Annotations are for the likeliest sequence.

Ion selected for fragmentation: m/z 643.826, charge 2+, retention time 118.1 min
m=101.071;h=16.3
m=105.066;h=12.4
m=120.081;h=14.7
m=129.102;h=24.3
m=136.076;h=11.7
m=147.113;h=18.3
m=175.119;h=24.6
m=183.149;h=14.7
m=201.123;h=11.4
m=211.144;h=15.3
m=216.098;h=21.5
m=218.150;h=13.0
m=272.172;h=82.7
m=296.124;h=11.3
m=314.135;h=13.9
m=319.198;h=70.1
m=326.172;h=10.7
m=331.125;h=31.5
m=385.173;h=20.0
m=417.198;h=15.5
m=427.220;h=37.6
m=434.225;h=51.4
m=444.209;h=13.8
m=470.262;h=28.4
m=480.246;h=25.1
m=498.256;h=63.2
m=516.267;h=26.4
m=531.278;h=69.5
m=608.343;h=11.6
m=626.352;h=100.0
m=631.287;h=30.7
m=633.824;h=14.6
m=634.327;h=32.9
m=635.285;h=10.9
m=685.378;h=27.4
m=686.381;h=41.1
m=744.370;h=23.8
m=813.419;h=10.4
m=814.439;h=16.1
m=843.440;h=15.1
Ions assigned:
y1: 175.119
y2: 272.172
y5: 631.287
y6: 744.370
y7: 843.440
b2: 216.098
b3: 331.125
b4: 444.209
Q immonium: 101.071
Proposed sequence: SQDLVLPM(+15.99)DPR
Chance of being right: 99%
PTMs: oxidation on M8
Elemental formula: C54H91N15O19S
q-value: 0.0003
Measured neutral mass: 1285.637 Da
Residues whose order the peaks leave open: S1-Q2, P7-D9

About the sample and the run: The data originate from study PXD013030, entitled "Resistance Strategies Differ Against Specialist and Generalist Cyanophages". Sample details: organism: Synechococcus; treatment: cyanophage infection. Peptides were produced with trypsin as the protease. Mass spectrometer Q Exactive, fragmentation HCD.